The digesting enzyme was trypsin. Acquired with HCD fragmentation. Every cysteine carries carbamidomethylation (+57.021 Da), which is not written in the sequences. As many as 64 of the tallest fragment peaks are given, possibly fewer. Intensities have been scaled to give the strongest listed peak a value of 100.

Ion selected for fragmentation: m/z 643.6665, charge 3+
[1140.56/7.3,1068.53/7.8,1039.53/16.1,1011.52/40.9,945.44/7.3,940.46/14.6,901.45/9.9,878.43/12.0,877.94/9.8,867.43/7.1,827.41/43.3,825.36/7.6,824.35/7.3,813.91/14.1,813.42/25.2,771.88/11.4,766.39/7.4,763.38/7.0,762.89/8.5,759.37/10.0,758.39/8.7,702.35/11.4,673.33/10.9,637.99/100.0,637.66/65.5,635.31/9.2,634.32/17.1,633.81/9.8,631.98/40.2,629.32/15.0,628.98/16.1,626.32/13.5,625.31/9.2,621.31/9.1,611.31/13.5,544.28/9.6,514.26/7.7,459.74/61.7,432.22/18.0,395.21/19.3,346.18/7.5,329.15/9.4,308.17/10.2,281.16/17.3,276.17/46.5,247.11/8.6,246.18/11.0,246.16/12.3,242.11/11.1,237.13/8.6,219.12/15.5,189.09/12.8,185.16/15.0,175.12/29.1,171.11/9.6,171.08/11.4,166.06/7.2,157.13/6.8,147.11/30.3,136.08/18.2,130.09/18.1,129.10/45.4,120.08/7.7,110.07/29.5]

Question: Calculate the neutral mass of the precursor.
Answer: 1927.978 Da, the result of (m/z minus 1.00728) times 3.

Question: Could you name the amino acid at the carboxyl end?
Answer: Arginine, symbol R.

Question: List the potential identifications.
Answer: QQLREQLDEVERETR
Estimated probability: 99%
Also possible: none in contention

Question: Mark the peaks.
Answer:
175.12  y1
276.17  y2
281.16  y4++
395.21  y6++
459.74  y7++
514.26  int EVER
544.28  y4-NH3
611.31  b10-H2O++
637.66  parent-H2O+++
637.99  parent-NH3+++
762.89  b12++
766.39  b6-NH3
771.88  y12-NH3++
827.41  b13++
877.94  b14++
878.43  b14++ iso1
1011.52  b8
1140.56  b9